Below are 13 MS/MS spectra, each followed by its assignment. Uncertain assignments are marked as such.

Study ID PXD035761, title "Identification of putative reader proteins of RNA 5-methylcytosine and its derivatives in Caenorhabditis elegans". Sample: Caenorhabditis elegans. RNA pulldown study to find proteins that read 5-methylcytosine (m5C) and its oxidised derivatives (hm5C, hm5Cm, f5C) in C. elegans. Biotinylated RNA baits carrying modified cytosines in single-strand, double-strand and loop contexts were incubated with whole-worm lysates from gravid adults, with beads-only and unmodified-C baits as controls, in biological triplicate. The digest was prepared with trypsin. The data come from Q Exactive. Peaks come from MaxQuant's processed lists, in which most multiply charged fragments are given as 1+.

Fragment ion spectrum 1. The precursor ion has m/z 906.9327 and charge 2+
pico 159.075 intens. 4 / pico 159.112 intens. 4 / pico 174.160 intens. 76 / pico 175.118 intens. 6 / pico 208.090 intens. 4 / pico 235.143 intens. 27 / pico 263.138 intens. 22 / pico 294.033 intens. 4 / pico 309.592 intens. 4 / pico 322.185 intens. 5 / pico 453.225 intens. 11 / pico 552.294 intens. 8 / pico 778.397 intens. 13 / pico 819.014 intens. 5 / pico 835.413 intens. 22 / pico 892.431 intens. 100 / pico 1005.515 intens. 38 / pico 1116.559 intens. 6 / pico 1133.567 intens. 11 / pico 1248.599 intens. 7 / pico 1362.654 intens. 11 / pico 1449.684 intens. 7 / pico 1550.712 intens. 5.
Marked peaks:
175.118 y(1)
322.185 y(2)
453.225 y(3)
552.294 y(4)
778.397 y(6)
835.413 y(7)
892.431 y(8)
1005.515 y(9)
1133.567 y(10)
1248.599 y(11)
1362.654 y(12)
1449.684 y(13)
1550.712 y(14)
263.138 b(2)
1116.559 y(10)-NH3
235.143 a(2)
Proposed peptide: VYTSNN[Deamidated]QLGGPEVMFR, probable or VYTSN[Deamidated]NQLGGPEVMFR, unlikely
Too few site-determining ions to place the modification firmly.
Chemical formula: C79H121N21O26S
Mass error: -0.2 ppm
Explained intensity: 74%

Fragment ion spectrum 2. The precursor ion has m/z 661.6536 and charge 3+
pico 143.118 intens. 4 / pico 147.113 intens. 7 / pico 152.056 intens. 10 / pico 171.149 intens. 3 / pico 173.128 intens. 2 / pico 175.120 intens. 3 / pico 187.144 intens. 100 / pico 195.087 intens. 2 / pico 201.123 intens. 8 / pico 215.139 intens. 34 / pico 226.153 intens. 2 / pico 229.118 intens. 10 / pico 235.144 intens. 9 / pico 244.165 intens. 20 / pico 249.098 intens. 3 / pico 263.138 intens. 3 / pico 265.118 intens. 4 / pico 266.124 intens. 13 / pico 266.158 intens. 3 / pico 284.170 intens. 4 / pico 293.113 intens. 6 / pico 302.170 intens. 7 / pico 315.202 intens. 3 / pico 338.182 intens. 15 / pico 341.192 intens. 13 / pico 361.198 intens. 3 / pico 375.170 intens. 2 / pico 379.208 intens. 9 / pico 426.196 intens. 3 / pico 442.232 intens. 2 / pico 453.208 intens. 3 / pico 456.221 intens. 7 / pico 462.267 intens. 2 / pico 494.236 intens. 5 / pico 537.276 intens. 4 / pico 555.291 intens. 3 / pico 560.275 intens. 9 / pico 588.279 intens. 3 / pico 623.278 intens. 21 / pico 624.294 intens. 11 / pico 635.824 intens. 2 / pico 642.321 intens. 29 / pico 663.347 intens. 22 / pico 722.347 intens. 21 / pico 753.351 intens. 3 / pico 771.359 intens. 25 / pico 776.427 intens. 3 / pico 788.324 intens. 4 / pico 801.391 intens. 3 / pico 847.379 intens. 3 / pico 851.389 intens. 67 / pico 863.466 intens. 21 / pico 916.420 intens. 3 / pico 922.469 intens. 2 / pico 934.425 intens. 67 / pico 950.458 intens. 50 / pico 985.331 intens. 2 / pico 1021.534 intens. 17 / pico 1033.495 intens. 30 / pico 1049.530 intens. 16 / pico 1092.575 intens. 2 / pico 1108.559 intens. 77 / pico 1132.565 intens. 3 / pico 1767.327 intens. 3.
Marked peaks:
147.113 y(1)
284.170 y(2)
341.192 y(3)
456.221 y(4)
555.291 y(5)
642.321 y(6)
771.359 y(7)
934.425 y(8)
1033.495 y(9)
1132.565 y(10)
266.124 b(2)
379.208 b(3)
494.236 b(4)
623.278 b(5)
722.347 b(6)
851.389 b(7)
426.196 b(7)^2+
950.458 b(8)
1049.530 b(9)
537.276 y(5)-H2O
753.351 y(7)-H2O
916.420 y(8)-H2O
249.098 b(2)-NH3
361.198 b(3)-H2O
1021.534 a(9)
195.087 internal GH
201.123 internal IN[Deamidated]-CO
229.118 internal IN[Deamidated]
235.144 internal VY-CO
263.138 internal VY
265.118 internal YE-CO
293.113 internal YE
Proposed peptide: HQIN[Deamidated]EVEVVYESVDGHK, confident
Chemical formula: C86H131N23O31
Mass error: +0.4 ppm
Explained intensity: 55%

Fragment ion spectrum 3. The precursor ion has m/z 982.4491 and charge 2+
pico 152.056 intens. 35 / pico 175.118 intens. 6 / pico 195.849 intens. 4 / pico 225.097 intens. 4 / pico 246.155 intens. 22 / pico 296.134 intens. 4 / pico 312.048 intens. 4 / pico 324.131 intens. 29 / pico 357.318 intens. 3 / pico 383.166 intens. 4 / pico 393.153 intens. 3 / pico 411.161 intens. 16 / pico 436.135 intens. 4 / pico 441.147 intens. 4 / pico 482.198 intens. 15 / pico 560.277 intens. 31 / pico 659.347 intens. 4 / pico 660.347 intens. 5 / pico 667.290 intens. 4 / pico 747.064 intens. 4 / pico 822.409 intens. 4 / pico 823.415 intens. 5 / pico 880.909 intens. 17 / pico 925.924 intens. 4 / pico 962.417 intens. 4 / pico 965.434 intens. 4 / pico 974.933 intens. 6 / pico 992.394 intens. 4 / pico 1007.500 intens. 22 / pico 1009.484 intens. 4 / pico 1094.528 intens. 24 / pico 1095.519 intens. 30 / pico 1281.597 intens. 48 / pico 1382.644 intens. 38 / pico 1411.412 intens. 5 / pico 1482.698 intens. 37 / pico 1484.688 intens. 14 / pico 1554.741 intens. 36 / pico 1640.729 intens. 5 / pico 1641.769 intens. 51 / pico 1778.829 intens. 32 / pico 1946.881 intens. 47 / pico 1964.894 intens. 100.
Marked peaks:
175.118 y(1)
246.155 y(2)
560.277 y(6)
659.347 y(7)
822.409 y(8)
1007.500 y(10)
1094.528 y(11)
1482.698 y(14)
324.131 b(3)
411.161 b(4)
482.198 b(5)
880.909 y(17)-NH3^2+
393.153 b(4)-H2O
296.134 a(3)
383.166 a(4)
Proposed peptide: N[Deamidated]AHSATTWSGQYVGGAEAR, possible or NAHSATTWSGQ[Deamidated]YVGGAEAR, unlikely
Too few site-determining ions to place the modification firmly.

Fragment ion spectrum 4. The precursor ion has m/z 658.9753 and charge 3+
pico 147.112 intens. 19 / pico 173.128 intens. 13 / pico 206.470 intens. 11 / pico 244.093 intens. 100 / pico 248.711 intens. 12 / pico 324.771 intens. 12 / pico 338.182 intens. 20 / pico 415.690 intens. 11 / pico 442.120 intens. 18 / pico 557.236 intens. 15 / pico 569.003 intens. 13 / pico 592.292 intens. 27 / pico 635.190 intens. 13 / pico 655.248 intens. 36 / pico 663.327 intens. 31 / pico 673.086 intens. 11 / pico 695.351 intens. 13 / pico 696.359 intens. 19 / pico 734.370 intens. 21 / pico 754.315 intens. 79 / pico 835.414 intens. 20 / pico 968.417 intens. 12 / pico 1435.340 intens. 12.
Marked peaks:
147.112 y(1)
592.292 y(6)
663.327 y(7)
734.370 y(8)
835.414 y(9)
655.248 b(5)
754.315 b(6)
968.417 b(8)
Proposed peptide: [Formyl]-C[Carbamidomethyl]HDTLVVDTATAAATSGEK, unlikely or C[Carbamidomethyl]HDT[Formyl]LVVDTATAAATSGEK, unlikely
Too few site-determining ions to place the modification firmly.

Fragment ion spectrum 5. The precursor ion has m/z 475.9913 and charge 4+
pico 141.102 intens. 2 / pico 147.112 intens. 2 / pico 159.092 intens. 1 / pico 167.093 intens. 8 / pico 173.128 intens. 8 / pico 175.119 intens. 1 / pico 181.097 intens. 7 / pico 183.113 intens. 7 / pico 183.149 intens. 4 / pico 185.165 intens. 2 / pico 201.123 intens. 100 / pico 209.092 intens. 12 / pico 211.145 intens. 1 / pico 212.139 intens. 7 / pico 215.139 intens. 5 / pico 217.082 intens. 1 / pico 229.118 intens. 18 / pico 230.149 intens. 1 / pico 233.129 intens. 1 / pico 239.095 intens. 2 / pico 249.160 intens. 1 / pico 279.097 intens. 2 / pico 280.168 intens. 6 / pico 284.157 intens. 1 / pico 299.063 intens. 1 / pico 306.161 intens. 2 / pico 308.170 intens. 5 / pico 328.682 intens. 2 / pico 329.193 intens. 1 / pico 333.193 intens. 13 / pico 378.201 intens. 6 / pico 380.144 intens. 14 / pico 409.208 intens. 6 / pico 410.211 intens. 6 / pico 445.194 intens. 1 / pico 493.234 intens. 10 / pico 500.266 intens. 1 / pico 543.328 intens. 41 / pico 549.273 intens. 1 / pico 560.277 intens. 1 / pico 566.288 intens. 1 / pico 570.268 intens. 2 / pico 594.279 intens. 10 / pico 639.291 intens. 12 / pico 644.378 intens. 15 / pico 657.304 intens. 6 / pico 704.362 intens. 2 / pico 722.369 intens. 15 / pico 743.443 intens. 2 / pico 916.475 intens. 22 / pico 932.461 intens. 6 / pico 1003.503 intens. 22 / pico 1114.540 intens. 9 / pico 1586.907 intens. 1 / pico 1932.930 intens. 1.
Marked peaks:
175.119 y(1)
329.193 y(3)
328.682 y(7)^2+
410.211 y(8)^2+
916.475 y(9)
306.161 y(9)^3+
1003.503 y(10)
566.288 y(11)^2+
308.170 b(2)
570.268 b(4)
657.304 b(5)
493.234 b(8)^2+
1114.540 y(11)-NH3
639.291 b(5)-H2O
167.093 a(1)
Proposed peptide: H[Carbamidomethyl]IDFSLQSPYGGGRPGR, likely or [Carbamidomethyl]-HIDFSLQSPYGGGRPGR, unlikely
Too few site-determining ions to place the modification firmly.

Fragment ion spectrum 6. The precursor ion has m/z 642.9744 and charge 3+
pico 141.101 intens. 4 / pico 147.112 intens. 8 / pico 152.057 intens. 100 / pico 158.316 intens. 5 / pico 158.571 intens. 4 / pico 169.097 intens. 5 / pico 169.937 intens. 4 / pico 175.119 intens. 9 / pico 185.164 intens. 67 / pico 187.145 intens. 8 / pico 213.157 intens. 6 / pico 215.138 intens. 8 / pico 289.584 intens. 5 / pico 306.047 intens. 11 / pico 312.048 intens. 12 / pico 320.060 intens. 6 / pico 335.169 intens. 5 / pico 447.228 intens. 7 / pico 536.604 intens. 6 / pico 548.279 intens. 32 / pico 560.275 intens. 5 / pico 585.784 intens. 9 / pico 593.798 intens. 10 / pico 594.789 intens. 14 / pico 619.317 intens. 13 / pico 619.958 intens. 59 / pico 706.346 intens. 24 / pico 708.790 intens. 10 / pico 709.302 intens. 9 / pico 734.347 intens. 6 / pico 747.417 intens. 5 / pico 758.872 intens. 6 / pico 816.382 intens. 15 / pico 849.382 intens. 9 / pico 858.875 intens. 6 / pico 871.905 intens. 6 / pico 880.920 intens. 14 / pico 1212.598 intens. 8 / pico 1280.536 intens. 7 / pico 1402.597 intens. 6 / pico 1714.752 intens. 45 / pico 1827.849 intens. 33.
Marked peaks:
175.119 y(1)
447.228 y(4)
548.279 y(5)
619.317 y(6)
706.346 y(7)
708.790 y(14)^2+
1714.752 y(17)
1827.849 y(18)
213.157 b(2)
849.382 y(17)-NH3^2+
185.164 a(2)
Proposed peptide: VLGQLHGGPS[Formyl]SC[Carbamidomethyl]SATGTNR, unlikely or VLGQLHGGPSS[Formyl]C[Carbamidomethyl]SATGTNR, unlikely
Too few site-determining ions to place the modification firmly.

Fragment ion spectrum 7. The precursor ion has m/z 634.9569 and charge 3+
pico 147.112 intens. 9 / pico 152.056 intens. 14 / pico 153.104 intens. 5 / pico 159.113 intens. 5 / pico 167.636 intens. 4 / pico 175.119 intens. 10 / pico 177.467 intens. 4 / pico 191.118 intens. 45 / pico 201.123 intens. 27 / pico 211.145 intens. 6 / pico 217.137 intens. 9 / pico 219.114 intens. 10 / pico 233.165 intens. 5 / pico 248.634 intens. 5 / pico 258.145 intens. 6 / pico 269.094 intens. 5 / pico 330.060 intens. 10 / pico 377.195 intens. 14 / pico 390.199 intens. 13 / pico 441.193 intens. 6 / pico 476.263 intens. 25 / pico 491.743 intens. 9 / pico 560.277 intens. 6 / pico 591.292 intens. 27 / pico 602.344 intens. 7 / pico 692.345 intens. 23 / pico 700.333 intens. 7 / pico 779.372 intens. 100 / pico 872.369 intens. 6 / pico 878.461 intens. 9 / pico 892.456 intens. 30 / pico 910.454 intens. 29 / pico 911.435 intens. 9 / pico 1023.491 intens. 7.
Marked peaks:
175.119 y(1)
377.195 y(3)
476.263 y(4)
591.292 y(5)
692.345 y(6)
779.372 y(7)
892.456 y(8)
1023.491 y(9)
219.114 b(2)
191.118 a(2)
201.123 internal IS
Proposed peptide: AFSDSTN[Deamidated]GVMISTDVMAR, probable
Chemical formula: C78H127N21O30S2
Mass error: -0.5 ppm
Explained intensity: 63%

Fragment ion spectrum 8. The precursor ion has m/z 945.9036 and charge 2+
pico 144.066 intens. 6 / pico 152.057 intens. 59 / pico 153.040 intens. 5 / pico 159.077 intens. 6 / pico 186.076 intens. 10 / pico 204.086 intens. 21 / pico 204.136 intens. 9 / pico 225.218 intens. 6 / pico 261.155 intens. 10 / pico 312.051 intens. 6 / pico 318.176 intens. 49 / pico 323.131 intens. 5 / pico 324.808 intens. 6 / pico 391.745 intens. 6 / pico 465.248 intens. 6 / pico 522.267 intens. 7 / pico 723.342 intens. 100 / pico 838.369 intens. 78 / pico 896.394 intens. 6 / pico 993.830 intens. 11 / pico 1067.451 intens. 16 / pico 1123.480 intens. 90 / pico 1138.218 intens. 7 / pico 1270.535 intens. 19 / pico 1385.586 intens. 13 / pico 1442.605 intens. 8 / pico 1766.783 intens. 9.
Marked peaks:
204.136 y(2)
261.155 y(3)
318.176 y(4)
465.248 y(5)
522.267 y(6)
723.342 y(9)
838.369 y(10)
1123.480 y(14)
1270.535 y(15)
159.077 b(2)
Proposed peptide: TGFGSGGGFGGGNN[Deamidated]GGSGFGGGK, probable
Chemical formula: C79H111N25O30
Mass error: -0.1 ppm
Explained intensity: 65%

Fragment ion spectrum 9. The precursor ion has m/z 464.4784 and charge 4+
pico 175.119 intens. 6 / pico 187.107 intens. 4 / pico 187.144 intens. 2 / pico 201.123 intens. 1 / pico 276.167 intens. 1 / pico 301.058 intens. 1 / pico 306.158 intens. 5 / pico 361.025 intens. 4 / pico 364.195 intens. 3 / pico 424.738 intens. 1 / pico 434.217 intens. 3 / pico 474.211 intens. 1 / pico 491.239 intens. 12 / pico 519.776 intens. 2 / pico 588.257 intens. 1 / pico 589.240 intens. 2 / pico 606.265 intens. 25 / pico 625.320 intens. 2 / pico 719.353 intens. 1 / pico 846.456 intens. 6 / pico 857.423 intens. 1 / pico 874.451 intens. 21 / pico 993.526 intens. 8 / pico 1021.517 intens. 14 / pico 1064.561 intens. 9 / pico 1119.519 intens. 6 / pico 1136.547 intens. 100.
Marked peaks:
175.119 y(1)
306.158 y(2)
434.217 y(3)
491.239 y(4)
606.265 y(5)
719.353 y(6)
364.195 b(6)^2+
874.451 b(7)
1021.517 b(8)
1136.547 b(9)
625.320 b(10)^2+
474.211 y(4)-NH3
589.240 y(5)-NH3
857.423 b(7)-NH3
1119.519 b(9)-NH3
846.456 a(7)
993.526 a(8)
Proposed peptide: RGEREVFFDLN[Deamidated]GQMR, probable
Chemical formula: C79H123N25O25S
Mass error: +0.1 ppm
Explained intensity: 89%

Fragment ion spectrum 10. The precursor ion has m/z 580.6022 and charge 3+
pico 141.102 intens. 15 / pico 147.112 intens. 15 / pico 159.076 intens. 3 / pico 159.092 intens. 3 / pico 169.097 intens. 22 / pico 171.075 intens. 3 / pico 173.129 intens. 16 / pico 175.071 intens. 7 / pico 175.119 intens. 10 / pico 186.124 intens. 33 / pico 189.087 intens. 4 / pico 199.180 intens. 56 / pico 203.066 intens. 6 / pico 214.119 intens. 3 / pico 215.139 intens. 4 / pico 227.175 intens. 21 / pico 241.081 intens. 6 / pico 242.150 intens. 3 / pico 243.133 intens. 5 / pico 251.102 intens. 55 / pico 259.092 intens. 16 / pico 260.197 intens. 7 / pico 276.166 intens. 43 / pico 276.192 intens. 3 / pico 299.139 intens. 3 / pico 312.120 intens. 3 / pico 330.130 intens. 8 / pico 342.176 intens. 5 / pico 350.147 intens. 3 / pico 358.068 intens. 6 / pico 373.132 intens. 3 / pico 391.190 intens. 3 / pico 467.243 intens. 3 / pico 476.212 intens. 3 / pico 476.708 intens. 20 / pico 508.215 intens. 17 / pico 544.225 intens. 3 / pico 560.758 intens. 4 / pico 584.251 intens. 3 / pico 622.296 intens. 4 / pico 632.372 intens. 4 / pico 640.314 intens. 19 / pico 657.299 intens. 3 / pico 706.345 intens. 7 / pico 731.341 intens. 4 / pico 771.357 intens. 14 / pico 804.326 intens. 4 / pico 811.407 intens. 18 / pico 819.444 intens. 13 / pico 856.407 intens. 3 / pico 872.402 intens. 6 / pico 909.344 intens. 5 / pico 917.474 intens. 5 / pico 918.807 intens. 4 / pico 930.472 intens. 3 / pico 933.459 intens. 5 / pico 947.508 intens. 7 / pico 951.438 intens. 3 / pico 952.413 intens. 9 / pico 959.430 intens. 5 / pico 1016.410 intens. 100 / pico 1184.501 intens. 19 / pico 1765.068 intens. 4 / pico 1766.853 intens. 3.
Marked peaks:
175.119 y(1)
276.166 y(2)
391.190 y(3)
657.299 y(5)
804.326 y(6)
1016.410 y(8)
544.225 y(9)^2+
1184.501 y(10)
227.175 b(2)
952.413 y(8)-CH4SO
199.180 a(2)
312.120 internal EEA-H2O
330.130 internal EEA
Proposed peptide: IIEEAPAPN[Deamidated]M[Oxidation]EHDTR, probable
Chemical formula: C72H114N20O28S
Mass error: +0.9 ppm
Explained intensity: 40%

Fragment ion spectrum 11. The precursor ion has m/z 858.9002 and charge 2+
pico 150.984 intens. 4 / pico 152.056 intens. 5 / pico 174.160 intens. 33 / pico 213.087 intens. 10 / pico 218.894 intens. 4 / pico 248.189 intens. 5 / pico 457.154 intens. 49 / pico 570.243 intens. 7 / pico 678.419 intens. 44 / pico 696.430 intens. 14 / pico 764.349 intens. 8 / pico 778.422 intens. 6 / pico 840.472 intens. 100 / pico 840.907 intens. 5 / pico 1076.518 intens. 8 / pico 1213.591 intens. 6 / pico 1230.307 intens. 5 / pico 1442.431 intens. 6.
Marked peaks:
764.349 y(7)
1076.518 y(10)
213.087 b(2)
457.154 b(4)
570.243 b(5)
Proposed peptide: [Delta:H(2)C(2)]-DAEDLAAQLDQETSGK, possible

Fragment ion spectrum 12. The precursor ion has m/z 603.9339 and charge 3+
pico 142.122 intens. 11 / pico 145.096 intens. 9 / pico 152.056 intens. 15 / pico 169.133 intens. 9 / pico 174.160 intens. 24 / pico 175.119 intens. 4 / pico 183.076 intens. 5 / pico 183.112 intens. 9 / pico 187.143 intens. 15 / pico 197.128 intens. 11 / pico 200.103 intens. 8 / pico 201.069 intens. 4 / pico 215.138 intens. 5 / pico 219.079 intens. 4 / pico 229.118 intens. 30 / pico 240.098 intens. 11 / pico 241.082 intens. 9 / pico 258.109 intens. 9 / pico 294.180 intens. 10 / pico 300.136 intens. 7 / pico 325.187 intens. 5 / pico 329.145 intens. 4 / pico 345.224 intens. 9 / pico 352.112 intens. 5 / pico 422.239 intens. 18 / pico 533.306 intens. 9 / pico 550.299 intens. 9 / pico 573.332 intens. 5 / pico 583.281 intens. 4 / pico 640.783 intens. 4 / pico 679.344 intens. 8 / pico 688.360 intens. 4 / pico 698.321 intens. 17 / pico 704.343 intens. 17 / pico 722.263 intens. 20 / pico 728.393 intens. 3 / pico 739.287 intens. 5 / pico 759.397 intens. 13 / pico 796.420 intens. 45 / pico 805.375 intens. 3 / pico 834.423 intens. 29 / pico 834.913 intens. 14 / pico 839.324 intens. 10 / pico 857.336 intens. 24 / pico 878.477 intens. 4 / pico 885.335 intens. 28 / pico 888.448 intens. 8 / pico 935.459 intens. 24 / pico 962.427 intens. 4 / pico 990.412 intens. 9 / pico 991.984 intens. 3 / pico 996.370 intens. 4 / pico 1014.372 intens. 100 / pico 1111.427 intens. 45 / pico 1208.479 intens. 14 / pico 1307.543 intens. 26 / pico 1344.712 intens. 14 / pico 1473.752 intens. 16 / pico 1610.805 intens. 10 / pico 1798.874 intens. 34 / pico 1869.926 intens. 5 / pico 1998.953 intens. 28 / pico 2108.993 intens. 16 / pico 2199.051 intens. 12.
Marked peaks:
796.420 y(7)
583.281 b(5)
722.263 b(6)
885.335 b(7)
1014.372 b(8)
1111.427 b(9)
1208.479 b(10)
1307.543 b(11)
229.118 y(2)-H2O
996.370 b(8)-H2O
857.336 a(7)
294.180 internal PPV
325.187 internal PVQ
422.239 internal PPVQ
550.299 internal PPVQQ
679.344 internal PPVQQE
Proposed peptide: VDRPDDYEPPVQQEV with an aluminium ion in place of three protons (+23.958 Da) (unlocalised), probable

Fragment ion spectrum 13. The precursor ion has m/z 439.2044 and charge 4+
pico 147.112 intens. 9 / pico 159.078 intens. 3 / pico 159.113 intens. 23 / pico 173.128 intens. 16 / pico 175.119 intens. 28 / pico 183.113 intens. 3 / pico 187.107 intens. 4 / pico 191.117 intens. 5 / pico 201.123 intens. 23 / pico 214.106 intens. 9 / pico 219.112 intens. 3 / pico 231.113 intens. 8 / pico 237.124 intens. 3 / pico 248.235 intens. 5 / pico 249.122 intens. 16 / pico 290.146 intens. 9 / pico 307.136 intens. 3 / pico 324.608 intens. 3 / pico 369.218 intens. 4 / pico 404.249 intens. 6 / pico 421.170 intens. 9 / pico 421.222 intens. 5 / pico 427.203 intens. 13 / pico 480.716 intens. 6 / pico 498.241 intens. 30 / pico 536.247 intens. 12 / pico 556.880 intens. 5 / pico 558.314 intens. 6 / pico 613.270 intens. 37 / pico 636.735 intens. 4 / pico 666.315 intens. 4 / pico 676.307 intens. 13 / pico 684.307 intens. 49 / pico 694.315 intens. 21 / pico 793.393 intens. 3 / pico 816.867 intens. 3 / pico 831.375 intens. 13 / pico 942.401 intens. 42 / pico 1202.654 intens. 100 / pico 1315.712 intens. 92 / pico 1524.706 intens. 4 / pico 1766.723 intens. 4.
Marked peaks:
175.119 y(1)
290.146 y(2)
427.203 y(3)
214.106 y(3)^2+
498.241 y(4)
613.270 y(5)
307.136 y(5)^2+
684.307 y(6)
831.375 y(7)
480.716 y(8)^2+
421.222 b(3)
536.247 b(4)
694.315 b(6)
793.393 b(7)
942.401 y(8)-H2O
676.307 b(6)-H2O
237.124 a(2)
159.078 internal AS
159.113 internal SV-CO
187.107 internal SV
191.117 internal FA-CO
219.112 internal FA
Proposed peptide: TYRN[Deamidated]ASVEFADAHDR selected as M+1, probable
Chemical formula: C74H109N23O27
Explained intensity: 51%